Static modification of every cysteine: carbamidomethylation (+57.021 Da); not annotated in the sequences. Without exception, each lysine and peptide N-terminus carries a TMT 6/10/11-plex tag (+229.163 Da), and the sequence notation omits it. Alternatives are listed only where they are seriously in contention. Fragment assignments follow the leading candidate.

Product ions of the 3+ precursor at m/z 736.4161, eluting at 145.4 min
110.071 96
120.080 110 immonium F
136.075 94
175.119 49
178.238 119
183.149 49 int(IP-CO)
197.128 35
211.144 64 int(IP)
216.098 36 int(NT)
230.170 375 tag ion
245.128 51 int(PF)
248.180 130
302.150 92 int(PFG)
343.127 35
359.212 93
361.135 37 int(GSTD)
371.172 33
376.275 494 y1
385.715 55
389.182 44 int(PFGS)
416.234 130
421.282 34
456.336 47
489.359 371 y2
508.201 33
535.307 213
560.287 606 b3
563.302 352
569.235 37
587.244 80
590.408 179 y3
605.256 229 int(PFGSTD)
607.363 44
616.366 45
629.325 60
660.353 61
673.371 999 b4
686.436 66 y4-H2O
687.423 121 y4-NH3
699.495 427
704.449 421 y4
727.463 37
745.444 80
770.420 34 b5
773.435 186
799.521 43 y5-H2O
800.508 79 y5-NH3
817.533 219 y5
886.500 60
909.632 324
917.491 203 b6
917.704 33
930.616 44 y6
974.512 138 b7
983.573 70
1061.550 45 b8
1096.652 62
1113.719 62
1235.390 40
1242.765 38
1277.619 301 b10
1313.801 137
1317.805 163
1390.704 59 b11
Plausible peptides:
#1 SQDIPFGSTDIINTLK	near certain
Modifications: only the fixed ones
Elemental formula: C93[13C]8H165N21[15N]2O31
Calculated monoisotopic mass: 2206.2251 Da
Intensity explained: 61%
Bond coverage: 12 of 15
From protein: Cordon-bleu ubiquitin-like domain-containing protein (COBLL1, A0ABI7ZK83)
Position in protein: 570-585
Measured neutral mass: 2206.226 Da
Residues the ladder does not order: S1-D3, T9-D10

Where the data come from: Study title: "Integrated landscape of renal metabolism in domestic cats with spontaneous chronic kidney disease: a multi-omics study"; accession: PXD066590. The sample is from Felis catus. Sample conditions: material: kidney cortex. The digesting enzyme was trypsin. For these measurements the instrument was Orbitrap Fusion Lumos.